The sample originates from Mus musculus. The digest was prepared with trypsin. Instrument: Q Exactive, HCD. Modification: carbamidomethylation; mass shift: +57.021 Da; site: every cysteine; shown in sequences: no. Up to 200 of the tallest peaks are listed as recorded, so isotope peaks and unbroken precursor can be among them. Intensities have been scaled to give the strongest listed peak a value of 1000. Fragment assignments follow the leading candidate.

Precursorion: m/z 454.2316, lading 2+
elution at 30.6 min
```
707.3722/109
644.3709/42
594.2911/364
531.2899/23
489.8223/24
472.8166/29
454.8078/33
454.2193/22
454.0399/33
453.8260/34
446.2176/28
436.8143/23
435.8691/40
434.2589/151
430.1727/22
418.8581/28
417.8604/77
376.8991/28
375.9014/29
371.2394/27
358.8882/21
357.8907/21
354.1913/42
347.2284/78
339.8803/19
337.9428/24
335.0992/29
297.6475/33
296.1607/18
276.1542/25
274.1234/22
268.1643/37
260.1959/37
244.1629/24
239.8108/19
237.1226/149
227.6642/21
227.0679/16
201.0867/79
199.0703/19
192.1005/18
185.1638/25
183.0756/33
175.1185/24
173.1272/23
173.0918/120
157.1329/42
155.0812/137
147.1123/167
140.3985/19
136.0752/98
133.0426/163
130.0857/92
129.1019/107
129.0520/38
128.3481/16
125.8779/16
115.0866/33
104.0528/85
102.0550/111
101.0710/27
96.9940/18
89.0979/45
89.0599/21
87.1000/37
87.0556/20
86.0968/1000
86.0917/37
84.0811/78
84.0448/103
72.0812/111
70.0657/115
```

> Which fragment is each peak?
mz,ion
147.1123,y1
260.1959,y2
347.2284,y3
434.2589,y4
594.2911,y5
297.6475,y5 2+
707.3722,y6
354.1913,y6 2+
201.0867,b2
129.1019,y1-H2O
130.0857,y1-NH3
183.0756,b2-H2O
296.1607,b3-H2O
102.0550,a1
173.0918,a2
274.1234,int IC
335.0992,int CSS
84.0448,immonium E-H2O
84.0811,immonium K-NH3
86.0968,immonium L/I
133.0426,immonium C(cam)
87.1000,immonium L/I iso1

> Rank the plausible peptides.
EAICSSLK
Certainty: 0.99
Other candidates: none